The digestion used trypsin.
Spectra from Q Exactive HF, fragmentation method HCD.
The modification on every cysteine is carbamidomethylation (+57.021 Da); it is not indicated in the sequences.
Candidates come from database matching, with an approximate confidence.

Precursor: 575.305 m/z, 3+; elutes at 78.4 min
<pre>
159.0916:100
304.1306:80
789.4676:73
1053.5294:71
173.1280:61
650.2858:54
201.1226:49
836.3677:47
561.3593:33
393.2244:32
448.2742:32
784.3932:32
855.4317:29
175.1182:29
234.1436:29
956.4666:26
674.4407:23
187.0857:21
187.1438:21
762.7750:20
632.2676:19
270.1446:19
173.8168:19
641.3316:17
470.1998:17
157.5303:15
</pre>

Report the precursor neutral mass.
Evaluating 3 × (m/z − 1.00728) gives 1722.893 Da.

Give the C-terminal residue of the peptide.
Lysine (K).

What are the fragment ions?
| m/z | ion |
|---|---|
| 159.0916 | imm(W) |
| 789.4676 | y7 |
| 173.1280 | int. IS-CO |
| 650.2858 | b5 |
| 201.1226 | int. IS |
| 836.3677 | b6 |
| 561.3593 | y5 |
| 448.2742 | y4 |
| 234.1436 | y2 |
| 674.4407 | y6 |

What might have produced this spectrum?
ERNYSWVDIITISK
Match confidence: 99%
Alternative assignments: none in contention